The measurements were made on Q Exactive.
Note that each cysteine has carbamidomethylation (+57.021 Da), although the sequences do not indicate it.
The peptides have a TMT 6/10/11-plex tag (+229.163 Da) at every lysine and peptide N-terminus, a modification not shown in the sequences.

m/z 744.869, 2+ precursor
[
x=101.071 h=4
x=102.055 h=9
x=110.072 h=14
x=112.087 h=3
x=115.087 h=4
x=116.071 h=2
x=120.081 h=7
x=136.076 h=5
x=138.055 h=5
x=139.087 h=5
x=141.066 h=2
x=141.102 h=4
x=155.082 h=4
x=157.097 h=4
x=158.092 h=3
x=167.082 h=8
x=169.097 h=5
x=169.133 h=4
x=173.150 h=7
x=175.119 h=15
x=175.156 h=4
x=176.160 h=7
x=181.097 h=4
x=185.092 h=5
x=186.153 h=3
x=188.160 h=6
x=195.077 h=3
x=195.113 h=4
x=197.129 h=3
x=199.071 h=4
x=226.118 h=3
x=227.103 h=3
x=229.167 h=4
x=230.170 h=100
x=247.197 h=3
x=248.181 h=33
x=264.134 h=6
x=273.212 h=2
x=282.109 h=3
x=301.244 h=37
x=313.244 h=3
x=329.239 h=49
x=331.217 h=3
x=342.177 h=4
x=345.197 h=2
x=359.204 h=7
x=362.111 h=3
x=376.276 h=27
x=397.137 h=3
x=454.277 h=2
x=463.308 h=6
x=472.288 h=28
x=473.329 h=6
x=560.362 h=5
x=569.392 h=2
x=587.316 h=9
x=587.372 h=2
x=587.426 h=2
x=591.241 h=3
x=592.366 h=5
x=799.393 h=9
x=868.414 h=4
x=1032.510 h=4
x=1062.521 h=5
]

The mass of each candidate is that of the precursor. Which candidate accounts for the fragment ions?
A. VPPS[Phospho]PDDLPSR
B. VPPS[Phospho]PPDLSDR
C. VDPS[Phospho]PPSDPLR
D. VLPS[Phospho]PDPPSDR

VPPS[Phospho]PDDLPSR, labeled A. The counts of b and y ions that match are 6 for A, 3 for B, 3 for C and 2 for D.

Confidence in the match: very strong
Ion assignments:
| m/z | ion |
|---|---|
| 112.087 | imm(R-NH3) |
| 158.092 | y1-NH3 |
| 175.119 | y1 |
| 230.170 | cleaved tag |
| 301.244 | a1 |
| 329.239 | b1 |
| 342.177 | y3-NH3 |
| 359.204 | y3 |
| 362.111 | int(PPS[Phospho]) |
| 454.277 | y4-H2O |
| 472.288 | y4 |
| 587.316 | y5 |
| 592.366 | b4-H3PO4 |
| 799.393 | y7 |
| 868.414 | y8-H3PO4 |
| 1062.521 | y10-H3PO4 |